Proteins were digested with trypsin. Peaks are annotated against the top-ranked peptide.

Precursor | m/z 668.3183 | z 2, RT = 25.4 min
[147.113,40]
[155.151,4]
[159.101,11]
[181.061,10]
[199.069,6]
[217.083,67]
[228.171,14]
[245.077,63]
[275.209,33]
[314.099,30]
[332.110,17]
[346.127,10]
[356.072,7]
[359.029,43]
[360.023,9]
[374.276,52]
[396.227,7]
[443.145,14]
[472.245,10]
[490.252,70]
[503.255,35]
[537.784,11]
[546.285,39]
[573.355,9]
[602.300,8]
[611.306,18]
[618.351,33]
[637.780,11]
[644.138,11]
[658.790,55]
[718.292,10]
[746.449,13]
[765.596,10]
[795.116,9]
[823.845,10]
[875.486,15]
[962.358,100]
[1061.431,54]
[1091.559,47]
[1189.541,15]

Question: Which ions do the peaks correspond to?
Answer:
147.11,y1
275.21,y2
374.28,y3
618.35,y5
746.45,y6
875.49,y7
1091.56,y9
546.29,y9²⁺
245.08,b2
332.11,b3
718.29,b6
962.36,b8
1061.43,b9
1189.54,b10
602.30,y10-NH3²⁺
314.10,b3-H2O
443.15,b4-H2O
217.08,a2
228.17,int VK
346.13,int ESE
472.25,int KEDV

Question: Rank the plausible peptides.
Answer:
1. DESEEKEDVKK	very high, 99%

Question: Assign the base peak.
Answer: m/z: 962.358 | Ion: b8 | Description: the first 8 residues (DESEEKED), charge 1+

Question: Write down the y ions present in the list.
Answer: y1, y2, y3, y5, y6, y7 and y9.

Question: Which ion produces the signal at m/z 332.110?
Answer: At m/z 332.110: b3, corresponding to the first 3 residues (DES), charge 1+.

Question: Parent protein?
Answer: Spliceosome associated protein-like (F17L22.120, Q9SVT1), residues 116 to 126 (other genes whose proteins hold it: 3).